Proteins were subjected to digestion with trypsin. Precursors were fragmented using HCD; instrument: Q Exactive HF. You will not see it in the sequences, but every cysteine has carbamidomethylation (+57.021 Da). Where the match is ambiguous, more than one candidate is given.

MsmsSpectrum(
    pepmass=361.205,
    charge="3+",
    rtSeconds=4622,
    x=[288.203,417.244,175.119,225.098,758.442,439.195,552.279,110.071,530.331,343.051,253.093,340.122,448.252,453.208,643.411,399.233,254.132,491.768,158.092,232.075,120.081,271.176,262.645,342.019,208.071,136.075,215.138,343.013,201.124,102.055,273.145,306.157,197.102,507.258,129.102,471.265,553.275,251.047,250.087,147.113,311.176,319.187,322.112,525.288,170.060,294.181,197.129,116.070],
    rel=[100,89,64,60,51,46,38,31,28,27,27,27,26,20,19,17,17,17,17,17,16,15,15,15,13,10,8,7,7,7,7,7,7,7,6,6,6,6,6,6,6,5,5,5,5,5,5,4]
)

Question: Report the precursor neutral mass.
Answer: The calculation (m/z − 1.00728) × 3 returns 1080.593 Da.

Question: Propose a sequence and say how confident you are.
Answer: VSHDLLELR
P(correct): 0.99
Runners-up: -

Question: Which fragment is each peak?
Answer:
ion	m/z
y1	175.119
y2	288.203
y3	417.244
y4	530.331
y5	643.411
y6	758.442
y7++	448.252
y8++	491.768
b4	439.195
b5	552.279
y1-NH3	158.092
y2-NH3	271.176
y3-H2O	399.233
b3-H2O	306.157
internal SH-CO	197.102
internal SH	225.098
internal HD	253.093
internal SHDL	453.208
Imm-E	102.055
Imm-H	110.071

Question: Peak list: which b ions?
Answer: b4 and b5.